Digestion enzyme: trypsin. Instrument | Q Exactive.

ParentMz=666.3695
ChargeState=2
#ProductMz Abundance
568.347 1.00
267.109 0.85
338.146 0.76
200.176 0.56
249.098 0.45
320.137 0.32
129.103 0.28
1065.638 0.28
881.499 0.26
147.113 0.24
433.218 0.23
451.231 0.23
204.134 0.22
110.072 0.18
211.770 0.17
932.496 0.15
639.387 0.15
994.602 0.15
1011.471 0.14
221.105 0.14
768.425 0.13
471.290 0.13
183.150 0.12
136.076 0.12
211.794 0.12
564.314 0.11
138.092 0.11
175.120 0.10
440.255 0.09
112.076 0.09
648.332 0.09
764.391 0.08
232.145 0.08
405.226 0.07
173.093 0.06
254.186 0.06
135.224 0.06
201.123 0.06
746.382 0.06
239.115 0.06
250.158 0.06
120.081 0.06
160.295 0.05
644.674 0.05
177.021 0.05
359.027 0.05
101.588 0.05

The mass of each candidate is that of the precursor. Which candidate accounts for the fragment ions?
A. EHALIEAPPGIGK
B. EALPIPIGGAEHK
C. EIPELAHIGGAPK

A fits best.

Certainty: very strong
Assignments: 110.072 = imm(H), 129.103 = y1-18, 147.113 = y1, 204.134 = y2, 239.115 = a2, 249.098 = b2-18, 267.109 = b2, 320.137 = b3-18, 338.146 = b3, 433.218 = b4-18, 451.231 = b4, 471.290 = y5, 564.314 = b5, 568.347 = y6, 639.387 = y7, 746.382 = b7-18, 764.391 = b7, 768.425 = y8, 881.499 = y9, 994.602 = y10, 1065.638 = y11